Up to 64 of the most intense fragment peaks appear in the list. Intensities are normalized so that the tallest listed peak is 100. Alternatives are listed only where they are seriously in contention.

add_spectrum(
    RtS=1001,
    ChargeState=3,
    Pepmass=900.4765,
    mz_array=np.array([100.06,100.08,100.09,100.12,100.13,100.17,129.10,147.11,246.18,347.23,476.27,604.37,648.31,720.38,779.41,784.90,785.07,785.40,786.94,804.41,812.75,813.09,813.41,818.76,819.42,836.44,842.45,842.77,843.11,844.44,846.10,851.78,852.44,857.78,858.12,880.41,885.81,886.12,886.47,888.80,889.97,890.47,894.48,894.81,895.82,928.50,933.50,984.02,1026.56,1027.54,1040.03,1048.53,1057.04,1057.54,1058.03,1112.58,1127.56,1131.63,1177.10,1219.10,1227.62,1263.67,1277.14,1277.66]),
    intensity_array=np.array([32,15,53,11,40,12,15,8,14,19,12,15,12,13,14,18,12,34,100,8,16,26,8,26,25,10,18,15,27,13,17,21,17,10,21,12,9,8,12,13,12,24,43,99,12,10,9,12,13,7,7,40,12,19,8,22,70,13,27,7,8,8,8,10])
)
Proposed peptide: ASFGREPVPADVGREPLSTEKETVK
How sure: very strong, 99%
Chemical formula: C117H191N33O40; Calculated monoisotopic mass: 2698.3926 Da; Bonds covered: 12 of 24; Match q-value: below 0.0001; Order not fixed by the main ion series: A1-E6, P7-V8, P9-D11, V12-R14, P16-L17, S18-T19
Marked peaks: 129.10 [y(1)-H2O]; 147.11 [y(1)]; 246.18 [y(2)]; 347.23 [y(3)]; 476.27 [y(4)]; 604.37 [y(5)]; 648.31 [b(6)]; 720.38 [b(14)^2]; 784.90 [b(15)^2]; 786.94 [y(14)^2]; 844.44 [b(8)]; 889.97 [b(17)^2]; 890.47 [b(17)^2 M+1]; 894.48 [parent-H2O^3]; 894.81 [parent-NH3^3]; 928.50 [y(17)^2]; 984.02 [b(19)^2]; 1026.56 [y(19)^2]; 1040.03 [b(20)-NH3^2]; 1048.53 [b(20)^2]; 1112.58 [b(21)^2]; 1127.56 [b(11)]; 1131.63 [y(10)]; 1177.10 [b(22)^2]; 1219.10 [b(23)-NH3^2]; 1227.62 [b(23)^2]

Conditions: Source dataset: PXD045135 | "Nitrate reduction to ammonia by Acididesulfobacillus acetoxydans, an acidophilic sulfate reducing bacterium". organism=Acididesulfobacillus acetoxydans. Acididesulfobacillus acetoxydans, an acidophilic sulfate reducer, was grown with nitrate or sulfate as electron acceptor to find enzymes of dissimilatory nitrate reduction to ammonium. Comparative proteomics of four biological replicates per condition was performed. Proteins were proteolysed with trypsin. Fragment spectra were generated by HCD and measured on Orbitrap Exploris 480.